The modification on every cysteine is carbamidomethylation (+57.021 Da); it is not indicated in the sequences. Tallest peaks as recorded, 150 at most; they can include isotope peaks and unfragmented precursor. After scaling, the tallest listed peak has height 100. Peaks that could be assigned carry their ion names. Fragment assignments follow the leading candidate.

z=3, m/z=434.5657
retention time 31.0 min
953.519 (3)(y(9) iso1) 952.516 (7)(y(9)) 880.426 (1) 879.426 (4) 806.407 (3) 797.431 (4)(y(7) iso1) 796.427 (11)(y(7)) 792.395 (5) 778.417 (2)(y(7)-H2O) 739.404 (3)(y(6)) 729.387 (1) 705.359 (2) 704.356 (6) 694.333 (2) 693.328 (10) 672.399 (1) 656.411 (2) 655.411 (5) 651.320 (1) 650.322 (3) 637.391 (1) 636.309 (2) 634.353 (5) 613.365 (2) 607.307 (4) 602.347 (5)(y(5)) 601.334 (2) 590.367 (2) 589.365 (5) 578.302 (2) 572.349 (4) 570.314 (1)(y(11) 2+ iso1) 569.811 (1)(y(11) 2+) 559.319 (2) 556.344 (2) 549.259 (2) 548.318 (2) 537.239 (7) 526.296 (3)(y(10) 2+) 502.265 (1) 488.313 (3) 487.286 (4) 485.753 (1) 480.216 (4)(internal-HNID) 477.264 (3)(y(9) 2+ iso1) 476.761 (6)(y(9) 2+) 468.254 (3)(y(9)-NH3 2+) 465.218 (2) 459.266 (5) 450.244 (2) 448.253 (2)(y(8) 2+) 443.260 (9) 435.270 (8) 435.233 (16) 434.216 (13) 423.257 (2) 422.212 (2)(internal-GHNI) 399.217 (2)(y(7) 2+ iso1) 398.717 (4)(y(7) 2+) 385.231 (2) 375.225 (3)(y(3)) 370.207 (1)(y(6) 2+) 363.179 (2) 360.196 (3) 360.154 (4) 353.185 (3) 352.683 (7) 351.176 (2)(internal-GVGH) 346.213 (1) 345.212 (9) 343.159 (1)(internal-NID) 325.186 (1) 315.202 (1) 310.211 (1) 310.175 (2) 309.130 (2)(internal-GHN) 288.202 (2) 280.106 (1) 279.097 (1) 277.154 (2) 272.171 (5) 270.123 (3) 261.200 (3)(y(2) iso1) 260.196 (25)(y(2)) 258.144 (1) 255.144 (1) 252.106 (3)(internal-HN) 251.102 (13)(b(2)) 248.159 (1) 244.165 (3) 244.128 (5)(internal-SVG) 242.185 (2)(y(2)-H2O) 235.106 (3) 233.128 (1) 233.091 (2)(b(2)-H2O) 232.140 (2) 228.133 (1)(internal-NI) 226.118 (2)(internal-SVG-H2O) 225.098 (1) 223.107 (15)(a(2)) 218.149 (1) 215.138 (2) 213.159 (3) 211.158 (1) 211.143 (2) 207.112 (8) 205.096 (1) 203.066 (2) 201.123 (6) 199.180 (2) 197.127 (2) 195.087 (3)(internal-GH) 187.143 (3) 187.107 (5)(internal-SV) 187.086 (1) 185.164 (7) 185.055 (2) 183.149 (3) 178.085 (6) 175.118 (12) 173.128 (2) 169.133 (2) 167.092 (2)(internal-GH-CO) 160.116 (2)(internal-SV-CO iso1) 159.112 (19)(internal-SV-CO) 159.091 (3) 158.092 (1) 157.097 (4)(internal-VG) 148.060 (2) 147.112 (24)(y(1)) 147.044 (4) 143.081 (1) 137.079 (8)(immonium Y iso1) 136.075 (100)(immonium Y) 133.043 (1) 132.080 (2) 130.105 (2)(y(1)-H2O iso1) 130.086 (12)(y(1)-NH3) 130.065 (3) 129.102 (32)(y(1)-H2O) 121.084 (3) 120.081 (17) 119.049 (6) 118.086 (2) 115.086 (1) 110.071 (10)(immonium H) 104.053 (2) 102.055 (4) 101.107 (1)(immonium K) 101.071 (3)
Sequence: YSVGVGHNIDLK
Confidence: 0.99
Modifications: none | Theoretical neutral mass: 1300.6776 Da | Precursor mass error: -1.7 ppm | Matched intensity: 52% | Protein match: Collagen alpha-4(VI) chain-like isoform X1 (LOC116298306, A0A6P8I1Z3) | Location: 1233-1244 | Observed mass: 1300.675 Da | Peptide ends: one end was not made by the enzyme | Order not fixed by the main ion series: N8-I9

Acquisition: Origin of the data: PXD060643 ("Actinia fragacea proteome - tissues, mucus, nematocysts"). This one is from Actinia fragacea. Sample details: extract: SDT buffer protein extract, trypsin digest. Proteins were proteolysed with trypsin. Spectra were acquired by HCD fragmentation; the instrument was Q Exactive HF.